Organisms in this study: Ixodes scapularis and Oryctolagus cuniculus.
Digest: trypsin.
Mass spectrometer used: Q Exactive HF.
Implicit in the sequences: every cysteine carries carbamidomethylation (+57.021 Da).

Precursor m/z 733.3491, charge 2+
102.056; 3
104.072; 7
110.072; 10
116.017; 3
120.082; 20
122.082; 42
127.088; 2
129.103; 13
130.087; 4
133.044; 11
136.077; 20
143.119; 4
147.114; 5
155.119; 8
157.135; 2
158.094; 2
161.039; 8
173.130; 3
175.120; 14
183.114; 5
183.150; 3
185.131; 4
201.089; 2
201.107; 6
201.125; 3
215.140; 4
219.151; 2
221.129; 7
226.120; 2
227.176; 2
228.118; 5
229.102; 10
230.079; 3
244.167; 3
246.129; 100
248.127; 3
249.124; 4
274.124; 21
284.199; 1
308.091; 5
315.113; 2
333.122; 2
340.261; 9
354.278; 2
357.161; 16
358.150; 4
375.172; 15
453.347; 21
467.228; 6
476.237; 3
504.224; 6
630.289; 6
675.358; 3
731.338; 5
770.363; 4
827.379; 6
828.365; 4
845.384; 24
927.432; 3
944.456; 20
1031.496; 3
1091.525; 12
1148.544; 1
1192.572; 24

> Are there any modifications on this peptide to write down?
The answer is no.

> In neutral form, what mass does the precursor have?
The m/z less the proton mass (1.00728), all multiplied by 2, is 1464.684 Da.

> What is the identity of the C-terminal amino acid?
Arginine, R.

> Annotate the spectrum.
{"175.120": "y1", "467.228": "y3", "630.289": "y4", "731.338": "y5", "845.384": "y6", "944.456": "y7", "1091.525": "y8", "1192.572": "y9", "274.124": "b2", "375.172": "b3", "158.094": "y1-NH3", "827.379": "y6-H2O", "828.365": "y6-NH3", "927.432": "y7-NH3", "357.161": "b3-H2O", "133.044": "a1", "246.129": "a2", "215.140": "IT internal", "221.129": "TF-CO internal", "249.124": "TF internal", "102.056": "imm. E", "120.082": "imm. F", "136.077": "imm. Y"}

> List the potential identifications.
CITFVNTYYER (0.99)

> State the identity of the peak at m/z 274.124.
It is b2 at m/z 274.124: the first 2 residues (CI), charge 1+.